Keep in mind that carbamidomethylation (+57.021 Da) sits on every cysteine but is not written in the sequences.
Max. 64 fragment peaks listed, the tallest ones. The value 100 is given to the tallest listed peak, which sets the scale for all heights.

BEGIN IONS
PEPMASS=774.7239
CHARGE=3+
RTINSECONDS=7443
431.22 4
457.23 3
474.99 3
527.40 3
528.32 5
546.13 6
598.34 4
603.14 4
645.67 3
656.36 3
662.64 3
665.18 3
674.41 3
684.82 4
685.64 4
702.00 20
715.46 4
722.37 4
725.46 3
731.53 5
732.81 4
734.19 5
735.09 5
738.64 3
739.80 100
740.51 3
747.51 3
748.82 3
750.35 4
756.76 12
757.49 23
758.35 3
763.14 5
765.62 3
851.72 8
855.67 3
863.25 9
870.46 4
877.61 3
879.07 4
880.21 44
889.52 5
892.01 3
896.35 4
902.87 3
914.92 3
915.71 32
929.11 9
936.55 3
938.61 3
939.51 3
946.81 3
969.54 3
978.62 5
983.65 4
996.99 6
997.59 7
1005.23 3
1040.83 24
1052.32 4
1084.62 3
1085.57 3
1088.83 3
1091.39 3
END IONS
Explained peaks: 431.22 [y3 +LYK[+8.0142]]; 528.32 [y4 +P]; 656.36 [y5 +Q]; 969.54 [y8 +EAL]; 851.72 [y14++]; 880.21 [y15++ +G]; 915.71 [y16++ +A]; 1040.83 [y18++ +SY]
Possible sequences: {"ELSYAGFSVFHDEALQPLYK[+8.0142]": "99%"}
Calculated mass: 2321.1459 Da
Backbone bonds with an ion: 8 of 19
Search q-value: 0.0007
Source protein: Aspartokinase (thrA, A0A0H3KCK0)
Protein positions: 252-271
Taxon: Staphylococcus aureus
Stretches of unproven order: E1-L2, S3-Y4, F7-D12, E13-L15, L18-K20

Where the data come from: organism=Staphylococcus aureus subsp. aureus str. Newman. Protease used: trypsin. Fragmented using CID. Fragment tolerance: 0.5 m/z.